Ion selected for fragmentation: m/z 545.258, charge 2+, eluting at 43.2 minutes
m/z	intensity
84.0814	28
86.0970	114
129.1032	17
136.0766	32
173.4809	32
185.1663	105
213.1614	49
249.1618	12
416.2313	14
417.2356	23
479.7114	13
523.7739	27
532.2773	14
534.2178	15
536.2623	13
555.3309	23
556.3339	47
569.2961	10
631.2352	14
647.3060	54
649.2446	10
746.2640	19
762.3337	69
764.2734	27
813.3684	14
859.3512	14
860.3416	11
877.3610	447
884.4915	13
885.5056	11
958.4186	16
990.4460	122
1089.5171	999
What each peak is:
* 532.2773 = y4
* 647.3060 = y5
* 762.3337 = y6
* 877.3610 = y7
* 990.4460 = y8
* 213.1614 = b2
* 958.4186 = b8
* 479.7114 = b8 2+
* 859.3512 = y7-H2O
* 860.3416 = y7-NH3
* 185.1663 = a2
* 1089.5171 = precursor
* 86.0970 = immonium L/I
Top candidate: VLDDDREDL [99%]
Modified residues: none
Formula: C44H72N12O20
Share of listed intensity explained: 83%
Bond coverage: 6 of 8
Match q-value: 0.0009
Species: Homo sapiens
Precursor neutral mass: 1088.501 Da
Residues the ladder does not order: R6-D8

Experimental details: Sample: Homo sapiens. Recorded for this sample: run type: fraction series; strain: SK-N-MC expressing HLA-A*02:01; material: cells; health: Ewing sarcoma; treatment: untreated; extract: HLA class I peptides (bb7.2 immunoprecipitation); fraction: 4. Sample preparation did not include digestion with a protease. Tandem mass spectra were obtained on Orbitrap Fusion.